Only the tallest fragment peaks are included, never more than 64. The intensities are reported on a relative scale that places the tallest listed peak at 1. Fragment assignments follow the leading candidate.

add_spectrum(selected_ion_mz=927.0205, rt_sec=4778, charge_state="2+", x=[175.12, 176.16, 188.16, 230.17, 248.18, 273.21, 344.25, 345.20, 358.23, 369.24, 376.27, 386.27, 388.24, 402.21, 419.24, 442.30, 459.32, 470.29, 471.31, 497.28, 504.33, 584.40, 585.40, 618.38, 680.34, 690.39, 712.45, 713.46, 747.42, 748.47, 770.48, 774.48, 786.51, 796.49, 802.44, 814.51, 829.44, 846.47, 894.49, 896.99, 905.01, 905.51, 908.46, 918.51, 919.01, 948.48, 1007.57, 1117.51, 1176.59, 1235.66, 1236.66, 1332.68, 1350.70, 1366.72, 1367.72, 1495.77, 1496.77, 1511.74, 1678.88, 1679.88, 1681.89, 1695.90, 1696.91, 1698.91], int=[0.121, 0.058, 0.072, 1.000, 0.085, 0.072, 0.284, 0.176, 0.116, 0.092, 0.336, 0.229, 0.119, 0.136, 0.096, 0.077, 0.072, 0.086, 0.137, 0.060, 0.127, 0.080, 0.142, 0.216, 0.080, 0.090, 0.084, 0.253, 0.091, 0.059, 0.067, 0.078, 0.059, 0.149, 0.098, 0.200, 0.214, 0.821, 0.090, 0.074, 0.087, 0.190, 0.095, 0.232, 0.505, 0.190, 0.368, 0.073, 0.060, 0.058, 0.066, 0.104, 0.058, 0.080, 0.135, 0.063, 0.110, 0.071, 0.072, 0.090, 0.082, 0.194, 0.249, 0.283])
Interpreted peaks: 376.27 y1 +K(tmt) | 504.33 y2 +Q | 618.38 y3 +N | 747.42 y4 +E | 894.49 y5 +F | 1007.57 y6 +L | 1366.72 y9 +PFD | 386.27 b1 +(tmt)-R | 846.47 b5 | 1235.66 b8 +LFE | 470.29 b2-NH3 | 829.44 b5-NH3 | 1332.68 b9-NH3 | 459.32 a2 | 918.51 precursor-NH3++ | 230.17 tag ion | 919.01 precursor-NH3++ iso1 | 1236.66 b8 iso1
Match: (tmt)-RTPFDLFENQK(tmt)
Match probability: 0.99
Close rivals: none
Calculated monoisotopic mass: 1852.0249 Da
Mass error: +0.8 ppm
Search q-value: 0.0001
Protein: Heat shock protein 83 (Hsp83, P02828)
Residues: 331-341
Species: Drosophila melanogaster
Measured neutral mass: 1852.026 Da

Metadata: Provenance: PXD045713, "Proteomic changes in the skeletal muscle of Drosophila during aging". The sample under study is from Drosophila melanogaster. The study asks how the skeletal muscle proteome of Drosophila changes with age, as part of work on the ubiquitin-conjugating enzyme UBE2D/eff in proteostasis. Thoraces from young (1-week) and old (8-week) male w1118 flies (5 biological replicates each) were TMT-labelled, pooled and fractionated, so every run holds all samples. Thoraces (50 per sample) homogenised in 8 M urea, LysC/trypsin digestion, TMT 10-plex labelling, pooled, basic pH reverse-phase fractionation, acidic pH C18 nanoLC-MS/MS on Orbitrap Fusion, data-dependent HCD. Conditions of this sample: run type: fraction series; strain: w1118; material: thorax (skeletal muscle), male; mixed conditions: age 1 week and 8 weeks; fraction: 6. Enzyme used for proteolysis: trypsin. Acquired on Orbitrap Fusion with HCD.